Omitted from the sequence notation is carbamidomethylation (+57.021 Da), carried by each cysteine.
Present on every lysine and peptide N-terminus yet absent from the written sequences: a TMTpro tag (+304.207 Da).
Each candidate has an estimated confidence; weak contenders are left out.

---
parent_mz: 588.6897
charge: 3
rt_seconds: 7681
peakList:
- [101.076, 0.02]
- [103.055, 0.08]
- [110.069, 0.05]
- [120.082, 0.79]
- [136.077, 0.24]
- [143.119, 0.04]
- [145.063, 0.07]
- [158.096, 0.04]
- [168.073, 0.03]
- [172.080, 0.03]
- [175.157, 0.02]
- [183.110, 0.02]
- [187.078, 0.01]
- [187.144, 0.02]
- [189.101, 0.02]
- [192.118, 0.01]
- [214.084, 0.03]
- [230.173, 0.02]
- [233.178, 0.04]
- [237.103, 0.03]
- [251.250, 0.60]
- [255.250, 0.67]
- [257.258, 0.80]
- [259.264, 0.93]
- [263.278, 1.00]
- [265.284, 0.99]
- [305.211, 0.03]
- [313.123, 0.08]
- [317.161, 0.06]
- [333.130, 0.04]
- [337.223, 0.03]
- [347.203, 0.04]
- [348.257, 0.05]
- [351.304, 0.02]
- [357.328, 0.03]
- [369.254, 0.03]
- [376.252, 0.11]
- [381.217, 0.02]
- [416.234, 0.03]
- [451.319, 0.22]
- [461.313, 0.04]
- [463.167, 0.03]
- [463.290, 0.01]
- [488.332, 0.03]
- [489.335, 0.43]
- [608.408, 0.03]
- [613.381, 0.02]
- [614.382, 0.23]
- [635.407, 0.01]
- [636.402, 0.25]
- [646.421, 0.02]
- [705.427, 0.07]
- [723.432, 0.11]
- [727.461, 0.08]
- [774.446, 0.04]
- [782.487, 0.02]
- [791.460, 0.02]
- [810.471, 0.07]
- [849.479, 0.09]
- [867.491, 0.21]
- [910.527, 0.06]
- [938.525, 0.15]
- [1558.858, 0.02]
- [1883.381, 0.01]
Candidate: ALFSSGAVLYK
Confidence: confident, 99%
PTMs: only the fixed ones; Formula: C71[13C]14H136N14[15N]4O21; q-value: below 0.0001; Measured neutral mass: 1763.047 Da; Residues whose order the peaks leave open: none
Explained peaks:
451.319 y(1)
614.382 y(2)
727.461 y(3)
376.252 b(1)
489.335 b(2)
636.402 b(3)
723.432 b(4)
810.471 b(5)
867.491 b(6)
938.525 b(7)
705.427 b(4)-18
849.479 b(6)-18
348.257 a(1)
608.408 a(3)
910.527 a(7)
120.082 imm F
136.077 imm Y

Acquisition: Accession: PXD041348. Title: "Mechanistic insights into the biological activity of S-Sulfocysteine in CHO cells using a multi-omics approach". organism=Cricetulus griseus. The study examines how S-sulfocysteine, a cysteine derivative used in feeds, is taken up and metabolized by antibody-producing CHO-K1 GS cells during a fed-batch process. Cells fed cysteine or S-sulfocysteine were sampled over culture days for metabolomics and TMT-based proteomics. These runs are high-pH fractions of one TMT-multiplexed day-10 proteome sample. Peptides were produced with trypsin as the protease. Recorded on timsTOF Pro.